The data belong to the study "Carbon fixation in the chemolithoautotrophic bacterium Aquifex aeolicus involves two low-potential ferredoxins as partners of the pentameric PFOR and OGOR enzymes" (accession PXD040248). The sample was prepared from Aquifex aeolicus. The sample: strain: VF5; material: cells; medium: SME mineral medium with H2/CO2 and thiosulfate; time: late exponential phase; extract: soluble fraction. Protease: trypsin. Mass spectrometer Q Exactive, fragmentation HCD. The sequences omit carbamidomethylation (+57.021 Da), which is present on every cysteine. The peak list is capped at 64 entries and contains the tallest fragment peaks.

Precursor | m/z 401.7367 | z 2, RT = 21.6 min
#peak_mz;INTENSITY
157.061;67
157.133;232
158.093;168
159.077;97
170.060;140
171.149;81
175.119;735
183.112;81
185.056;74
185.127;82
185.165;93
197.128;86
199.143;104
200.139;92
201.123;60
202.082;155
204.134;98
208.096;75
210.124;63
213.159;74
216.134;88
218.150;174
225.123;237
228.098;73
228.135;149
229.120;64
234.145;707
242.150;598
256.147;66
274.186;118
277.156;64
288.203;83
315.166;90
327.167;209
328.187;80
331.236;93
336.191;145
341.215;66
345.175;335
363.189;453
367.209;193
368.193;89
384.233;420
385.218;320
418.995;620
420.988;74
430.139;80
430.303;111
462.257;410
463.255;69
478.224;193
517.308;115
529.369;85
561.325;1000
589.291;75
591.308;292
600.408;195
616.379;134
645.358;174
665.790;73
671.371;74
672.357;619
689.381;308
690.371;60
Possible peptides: {"LQVVESK": "50%", "IQVVESK": "50%"}
These differ only by I and L, which have the same mass.
Precursor neutral mass: 801.459 Da
What each peak is for the first candidate: 561.325 y5, 234.145 y2, 672.357 y6-NH3, 242.150 b2, 363.189 y3, 462.257 y4, 345.175 y3-H2O, 689.381 y6, 225.123 b2-NH3, 228.135 int(QV), 336.191 y6-H2O++, 199.143 int(VV), 200.139 int(QV-CO), 216.134 y2-H2O, 171.149 int(VV-CO), 328.187 int(VVE), 671.371 y6-H2O, 341.215 b3, 229.120 int(VE), 201.123 int(VE-CO)
Looks chimeric with: SNAVVIAK (2+, m/z 401.25): 202.082 b2, 218.150 y2, 331.236 y3, 430.303 y4, 529.369 y5, 600.408 y6